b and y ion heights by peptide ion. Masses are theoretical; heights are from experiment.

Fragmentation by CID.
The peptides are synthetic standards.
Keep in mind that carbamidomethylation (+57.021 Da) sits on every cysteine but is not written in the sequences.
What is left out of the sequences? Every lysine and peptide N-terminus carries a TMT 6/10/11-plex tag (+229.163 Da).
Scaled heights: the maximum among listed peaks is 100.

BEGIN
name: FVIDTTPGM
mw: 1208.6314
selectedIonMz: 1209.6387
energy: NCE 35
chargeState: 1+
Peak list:
mz = 377.239; relInt = 5; label = b1 | mz = 476.307; relInt = 12; label = b2 | mz = 589.391; relInt = 14; label = b3 | mz = 704.418; relInt = 58; label = b4 | mz = 734.339; relInt = 6; label = y7 | mz = 805.466; relInt = 30; label = b5 | mz = 833.407; relInt = 6; label = y8 | mz = 906.513; relInt = 100; label = b6 | mz = 1003.566; relInt = 1; label = b7 | mz = 1060.588; relInt = 74; label = b8
END

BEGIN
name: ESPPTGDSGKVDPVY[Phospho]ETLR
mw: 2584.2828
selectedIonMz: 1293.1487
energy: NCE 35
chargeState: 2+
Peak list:
mz = 389.251; relInt = 2; label = y3 | mz = 446.245; relInt = 9; label = b2 | mz = 741.398; relInt = 3; label = b5 | mz = 761.323; relInt = 2; label = y5 | mz = 798.419; relInt = 3; label = b6 | mz = 814.930; relInt = 2; label = b12++ | mz = 836.929; relInt = 2; label = y12++ | mz = 860.391; relInt = 20; label = y6 | mz = 894.443; relInt = 2; label = y13++ | mz = 912.991; relInt = 1; label = b14++
mz = 913.446; relInt = 60; label = b7 | mz = 922.953; relInt = 1; label = y14++ | mz = 957.444; relInt = 100; label = y7 | mz = 973.477; relInt = 3; label = y15++ | mz = 1000.478; relInt = 4; label = b8 | mz = 1022.003; relInt = 10; label = y16++ | mz = 1034.506; relInt = 2; label = b15++ | mz = 1057.500; relInt = 3; label = b9 | mz = 1070.530; relInt = 8; label = y17++ | mz = 1072.471; relInt = 10; label = y8
mz = 1114.046; relInt = 7; label = y18++ | mz = 1149.551; relInt = 1; label = b17++ | mz = 1171.539; relInt = 4; label = y9 | mz = 1414.758; relInt = 3; label = b10 | mz = 1513.826; relInt = 7; label = b11 | mz = 1528.797; relInt = 2; label = y10 | mz = 1585.819; relInt = 2; label = y11 | mz = 1628.853; relInt = 50; label = b12 | mz = 1672.851; relInt = 17; label = y12 | mz = 1945.947; relInt = 1; label = y15
END

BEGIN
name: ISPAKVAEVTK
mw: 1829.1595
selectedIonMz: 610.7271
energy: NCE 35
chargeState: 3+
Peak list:
mz = 188.642; relInt = 2; label = y1++ | mz = 343.254; relInt = 20; label = b1 | mz = 376.276; relInt = 13; label = y1 | mz = 430.286; relInt = 17; label = b2 | mz = 477.323; relInt = 28; label = y2 | mz = 478.321; relInt = 39; label = b5++ | mz = 527.339; relInt = 32; label = b3 | mz = 563.373; relInt = 40; label = b7++ | mz = 576.392; relInt = 29; label = y3 | mz = 598.376; relInt = 3; label = b4
mz = 616.903; relInt = 2; label = y7++ | mz = 627.895; relInt = 42; label = b8++ | mz = 652.421; relInt = 4; label = y8++ | mz = 677.429; relInt = 29; label = b9++ | mz = 700.948; relInt = 59; label = y9++ | mz = 705.434; relInt = 24; label = y4 | mz = 727.953; relInt = 15; label = b10++ | mz = 744.464; relInt = 100; label = y10++ | mz = 776.472; relInt = 30; label = y5 | mz = 875.540; relInt = 11; label = y6
mz = 1254.782; relInt = 2; label = b8
END

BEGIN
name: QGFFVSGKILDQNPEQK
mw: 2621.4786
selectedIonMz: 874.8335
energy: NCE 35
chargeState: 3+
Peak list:
mz = 358.229; relInt = 3; label = b1 | mz = 376.276; relInt = 4; label = y1 | mz = 415.250; relInt = 2; label = b2 | mz = 504.334; relInt = 7; label = y2 | mz = 562.319; relInt = 3; label = b3 | mz = 633.377; relInt = 1; label = y3 | mz = 655.387; relInt = 12; label = b8++ | mz = 709.387; relInt = 5; label = b4 | mz = 711.929; relInt = 12; label = b9++ | mz = 730.430; relInt = 24; label = y4
mz = 768.471; relInt = 11; label = b10++ | mz = 808.456; relInt = 6; label = b5 | mz = 825.985; relInt = 100; label = b11++ | mz = 835.996; relInt = 1; label = y10++ | mz = 844.473; relInt = 8; label = y5 | mz = 864.506; relInt = 2; label = y11++ | mz = 890.014; relInt = 7; label = b12++ | mz = 895.488; relInt = 2; label = b6 | mz = 908.022; relInt = 7; label = y12++ | mz = 947.035; relInt = 32; label = b13++
mz = 952.509; relInt = 2; label = b7 | mz = 957.557; relInt = 5; label = y13++ | mz = 972.531; relInt = 23; label = y6 | mz = 995.562; relInt = 1; label = b14++ | mz = 1031.091; relInt = 6; label = y14++ | mz = 1060.083; relInt = 4; label = b15++ | mz = 1087.558; relInt = 7; label = y7 | mz = 1104.625; relInt = 3; label = y15++ | mz = 1124.112; relInt = 6; label = b16++ | mz = 1133.136; relInt = 17; label = y16++
mz = 1200.642; relInt = 4; label = y8 | mz = 1313.726; relInt = 2; label = y9 | mz = 1535.935; relInt = 1; label = b10 | mz = 1650.962; relInt = 2; label = b11
END

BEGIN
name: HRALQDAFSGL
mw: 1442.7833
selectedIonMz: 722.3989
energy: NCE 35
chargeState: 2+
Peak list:
mz = 276.155; relInt = 1; label = y3 | mz = 367.229; relInt = 2; label = b1 | mz = 418.259; relInt = 9; label = b5++ | mz = 475.772; relInt = 100; label = b6++ | mz = 494.261; relInt = 1; label = y5 | mz = 511.291; relInt = 28; label = b7++ | mz = 523.330; relInt = 4; label = b2 | mz = 584.825; relInt = 40; label = b8++ | mz = 594.367; relInt = 2; label = b3 | mz = 628.341; relInt = 27; label = b9++
mz = 656.852; relInt = 24; label = b10++ | mz = 707.451; relInt = 5; label = b4 | mz = 835.510; relInt = 4; label = b5 | mz = 950.537; relInt = 11; label = b6 | mz = 1021.574; relInt = 6; label = b7 | mz = 1077.569; relInt = 4; label = y10 | mz = 1168.642; relInt = 5; label = b8
END

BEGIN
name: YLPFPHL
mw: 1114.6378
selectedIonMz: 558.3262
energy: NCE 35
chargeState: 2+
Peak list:
mz = 269.161; relInt = 7; label = y2 | mz = 366.214; relInt = 25; label = y3 | mz = 393.234; relInt = 3; label = b1 | mz = 492.779; relInt = 57; label = b6++ | mz = 506.318; relInt = 16; label = b2 | mz = 513.282; relInt = 2; label = y4 | mz = 603.370; relInt = 3; label = b3 | mz = 610.335; relInt = 4; label = y5 | mz = 723.419; relInt = 4; label = y6 | mz = 750.439; relInt = 100; label = b4
mz = 847.492; relInt = 4; label = b5
END

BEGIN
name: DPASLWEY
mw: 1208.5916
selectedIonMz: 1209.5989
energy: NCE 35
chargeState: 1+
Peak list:
mz = 345.197; relInt = 7; label = b1 | mz = 442.250; relInt = 3; label = b2 | mz = 513.287; relInt = 9; label = b3 | mz = 600.319; relInt = 18; label = b4 | mz = 610.287; relInt = 1; label = y4 | mz = 713.403; relInt = 43; label = b5 | mz = 865.409; relInt = 28; label = y7 | mz = 899.482; relInt = 55; label = b6 | mz = 1028.525; relInt = 100; label = b7
END

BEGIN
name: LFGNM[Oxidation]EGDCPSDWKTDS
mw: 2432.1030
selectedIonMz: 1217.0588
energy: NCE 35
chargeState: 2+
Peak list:
mz = 343.254; relInt = 2; label = b1 | mz = 490.323; relInt = 6; label = b2 | mz = 547.344; relInt = 3; label = b3 | mz = 661.387; relInt = 8; label = b4 | mz = 662.806; relInt = 3; label = y9++ | mz = 679.382; relInt = 8; label = y4 | mz = 720.319; relInt = 3; label = y10++ | mz = 748.830; relInt = 2; label = y11++ | mz = 808.422; relInt = 3; label = b5 | mz = 813.351; relInt = 4; label = y12++
mz = 865.462; relInt = 68; label = y5 | mz = 886.869; relInt = 3; label = y13++ | mz = 937.465; relInt = 11; label = b6 | mz = 943.890; relInt = 4; label = y14++ | mz = 972.401; relInt = 8; label = y15++ | mz = 980.489; relInt = 5; label = y6 | mz = 994.487; relInt = 3; label = b7 | mz = 1045.935; relInt = 46; label = y16++ | mz = 1056.500; relInt = 21; label = b14++ | mz = 1067.521; relInt = 8; label = y7
mz = 1107.024; relInt = 10; label = b15++ | mz = 1109.513; relInt = 42; label = b8 | mz = 1164.573; relInt = 100; label = y8 | mz = 1269.544; relInt = 9; label = b9 | mz = 1324.604; relInt = 52; label = y9 | mz = 1439.631; relInt = 3; label = y10 | mz = 1453.629; relInt = 2; label = b11 | mz = 1496.652; relInt = 14; label = y11 | mz = 1568.656; relInt = 33; label = b12 | mz = 1625.695; relInt = 3; label = y12
mz = 1754.735; relInt = 4; label = b13 | mz = 1772.730; relInt = 1; label = y13 | mz = 1943.795; relInt = 1; label = y15
END

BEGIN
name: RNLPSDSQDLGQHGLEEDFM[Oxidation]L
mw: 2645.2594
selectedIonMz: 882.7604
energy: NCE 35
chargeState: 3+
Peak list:
mz = 279.137; relInt = 2; label = y2 | mz = 426.206; relInt = 2; label = y3 | mz = 500.314; relInt = 2; label = b2 | mz = 541.233; relInt = 1; label = y4 | mz = 564.304; relInt = 3; label = b8++ | mz = 613.398; relInt = 3; label = b3 | mz = 617.774; relInt = 1; label = y10++ | mz = 621.817; relInt = 28; label = b9++ | mz = 646.285; relInt = 1; label = y11++ | mz = 670.275; relInt = 2; label = y5
mz = 678.359; relInt = 9; label = b10++ | mz = 702.827; relInt = 7; label = y12++ | mz = 706.870; relInt = 6; label = b11++ | mz = 710.451; relInt = 2; label = b4 | mz = 760.340; relInt = 4; label = y13++ | mz = 770.899; relInt = 14; label = b12++ | mz = 797.483; relInt = 3; label = b5 | mz = 799.318; relInt = 3; label = y6 | mz = 824.370; relInt = 6; label = y14++ | mz = 839.429; relInt = 100; label = b13++
mz = 867.886; relInt = 7; label = y15++ | mz = 912.402; relInt = 8; label = y7 | mz = 924.482; relInt = 12; label = b15++ | mz = 925.399; relInt = 2; label = y16++ | mz = 969.423; relInt = 3; label = y8 | mz = 989.003; relInt = 15; label = b16++ | mz = 1017.441; relInt = 1; label = y18++ | mz = 1053.524; relInt = 11; label = b17++ | mz = 1073.984; relInt = 2; label = y19++ | mz = 1106.482; relInt = 5; label = y9
mz = 1111.038; relInt = 39; label = b18++ | mz = 1127.601; relInt = 2; label = b8 | mz = 1184.572; relInt = 23; label = b19++ | mz = 1234.541; relInt = 1; label = y10 | mz = 1242.628; relInt = 3; label = b9 | mz = 1258.090; relInt = 3; label = b20++ | mz = 1291.562; relInt = 3; label = y11 | mz = 1404.646; relInt = 6; label = y12 | mz = 1734.872; relInt = 3; label = b14
END

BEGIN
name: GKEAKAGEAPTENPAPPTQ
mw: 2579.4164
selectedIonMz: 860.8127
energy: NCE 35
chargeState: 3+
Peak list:
mz = 345.177; relInt = 2; label = y3 | mz = 442.230; relInt = 40; label = y4 | mz = 610.320; relInt = 3; label = y6 | mz = 724.362; relInt = 1; label = y7 | mz = 729.948; relInt = 3; label = b8++ | mz = 765.466; relInt = 5; label = b9++ | mz = 929.038; relInt = 6; label = b12++ | mz = 986.059; relInt = 23; label = b13++ | mz = 1034.586; relInt = 3; label = b14++ | mz = 1070.104; relInt = 100; label = b15++
mz = 1118.631; relInt = 1; label = b16++ | mz = 1217.681; relInt = 2; label = b18++
END